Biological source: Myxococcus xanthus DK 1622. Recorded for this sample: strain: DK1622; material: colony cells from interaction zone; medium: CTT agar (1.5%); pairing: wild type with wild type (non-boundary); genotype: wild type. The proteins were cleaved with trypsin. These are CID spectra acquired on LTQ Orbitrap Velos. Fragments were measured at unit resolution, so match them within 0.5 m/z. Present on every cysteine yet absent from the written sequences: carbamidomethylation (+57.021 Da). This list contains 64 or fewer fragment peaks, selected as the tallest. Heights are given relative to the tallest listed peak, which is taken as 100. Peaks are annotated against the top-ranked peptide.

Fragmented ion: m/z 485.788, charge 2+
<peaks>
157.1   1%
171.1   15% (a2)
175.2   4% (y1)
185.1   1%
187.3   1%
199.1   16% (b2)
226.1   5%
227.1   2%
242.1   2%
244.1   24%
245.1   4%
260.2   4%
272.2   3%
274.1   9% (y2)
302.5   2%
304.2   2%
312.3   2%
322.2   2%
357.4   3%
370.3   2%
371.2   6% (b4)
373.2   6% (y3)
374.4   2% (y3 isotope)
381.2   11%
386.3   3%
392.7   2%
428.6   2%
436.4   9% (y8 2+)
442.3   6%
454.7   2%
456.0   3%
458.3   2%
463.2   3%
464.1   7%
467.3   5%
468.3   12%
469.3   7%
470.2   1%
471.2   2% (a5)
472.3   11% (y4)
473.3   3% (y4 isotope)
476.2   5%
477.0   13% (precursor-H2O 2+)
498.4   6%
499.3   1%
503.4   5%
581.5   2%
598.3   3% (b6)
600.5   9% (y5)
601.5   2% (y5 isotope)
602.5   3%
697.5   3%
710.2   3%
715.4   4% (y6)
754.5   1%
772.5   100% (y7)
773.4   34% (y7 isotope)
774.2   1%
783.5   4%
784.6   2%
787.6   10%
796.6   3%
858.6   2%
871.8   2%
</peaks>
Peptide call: VVGDQVVVR
Confidence in the match: 99%
Calculated mass: 969.5607 Da
Share of listed intensity explained: 58%
Cleavages seen: 8 of 8
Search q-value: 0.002
Measured neutral mass: 969.561 Da